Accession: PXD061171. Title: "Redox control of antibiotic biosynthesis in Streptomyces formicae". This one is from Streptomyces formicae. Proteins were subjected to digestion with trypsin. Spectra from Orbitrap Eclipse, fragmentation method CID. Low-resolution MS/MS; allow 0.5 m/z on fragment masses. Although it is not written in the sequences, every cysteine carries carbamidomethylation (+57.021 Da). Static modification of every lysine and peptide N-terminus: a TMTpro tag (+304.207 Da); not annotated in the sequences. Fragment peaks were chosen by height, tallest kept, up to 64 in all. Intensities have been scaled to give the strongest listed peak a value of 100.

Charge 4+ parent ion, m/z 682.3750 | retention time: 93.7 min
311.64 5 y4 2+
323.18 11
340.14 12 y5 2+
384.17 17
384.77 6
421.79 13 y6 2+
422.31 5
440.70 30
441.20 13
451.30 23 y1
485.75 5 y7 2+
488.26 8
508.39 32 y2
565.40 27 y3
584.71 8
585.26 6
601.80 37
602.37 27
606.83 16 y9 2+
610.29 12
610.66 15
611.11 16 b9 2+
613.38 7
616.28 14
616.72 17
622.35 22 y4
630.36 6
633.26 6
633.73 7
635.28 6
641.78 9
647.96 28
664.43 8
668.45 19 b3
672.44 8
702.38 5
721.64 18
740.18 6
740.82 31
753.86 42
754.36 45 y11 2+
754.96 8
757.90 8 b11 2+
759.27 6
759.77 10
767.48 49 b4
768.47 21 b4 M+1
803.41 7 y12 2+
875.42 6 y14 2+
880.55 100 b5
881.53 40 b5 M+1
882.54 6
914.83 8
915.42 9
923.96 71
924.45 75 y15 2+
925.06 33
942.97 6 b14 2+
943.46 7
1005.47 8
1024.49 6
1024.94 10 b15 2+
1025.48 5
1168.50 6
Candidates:
#1 TYVVIPGSVFFNQQYGGGGK - near certain, 99%
PTMs: only the fixed ones; Theoretical neutral mass: 2725.4725 Da; Precursor mass error: -0.6 ppm; Share of listed intensity explained: 48%; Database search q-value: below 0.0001; Protein match: Putative lipoprotein (KY5_3625, A0A291QAZ0); Residues: 121-140; Observed mass: 2725.471 Da